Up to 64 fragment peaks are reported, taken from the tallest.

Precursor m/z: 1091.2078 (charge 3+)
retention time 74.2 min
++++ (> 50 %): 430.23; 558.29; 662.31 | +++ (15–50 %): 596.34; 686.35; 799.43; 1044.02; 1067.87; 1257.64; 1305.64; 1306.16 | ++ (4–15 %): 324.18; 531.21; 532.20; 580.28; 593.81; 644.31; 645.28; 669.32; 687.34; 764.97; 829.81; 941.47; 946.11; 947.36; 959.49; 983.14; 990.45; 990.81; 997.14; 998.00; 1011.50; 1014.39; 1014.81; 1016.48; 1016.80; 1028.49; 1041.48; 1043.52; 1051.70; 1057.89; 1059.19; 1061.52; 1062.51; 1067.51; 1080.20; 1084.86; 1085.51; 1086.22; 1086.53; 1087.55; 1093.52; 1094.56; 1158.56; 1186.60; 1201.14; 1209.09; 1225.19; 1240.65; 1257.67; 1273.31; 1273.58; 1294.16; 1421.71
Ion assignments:
  430.23 y4
  558.29 y5 +Q
  686.35 y6 +Q
  799.43 y7 +L
  1158.56 y10 +C[+57.0215]QA
  1305.64 y11 +F
  1043.52 y18^2+
  662.31 b5
  959.49 b8 +PSL
  1087.55 b9 +Q
  1186.60 b10 +V
  1257.64 b11 +A
  669.32 y6-17
  531.21 b4-18
  532.20 b4-17
  644.31 b5-18
  645.28 b5-17
  941.47 b8-18
  1044.02 y18^2+ iso1
Candidates:
1) QQEYLPSLQVAPEIIQEFC[+57.0215]QALQQPDAK (probable)
Molecular formula: C145H227N37O47S
Theoretical neutral mass: 3270.6231 Da
Mass error: -6.6 ppm
Explained intensity: 51%
Cleavages seen: 11 of 27
Specificity: one end was not made by the enzyme
Order taken from the database: Q1-L5, P6-L8, P12-E17, C19-A21, P25-K28

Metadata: Origin (species): Homo sapiens. Sample conditions: strain: FreeStyle 293-F; material: cells; treatment: vehicle (DMSO); time: 10 min. enzyme=trypsin.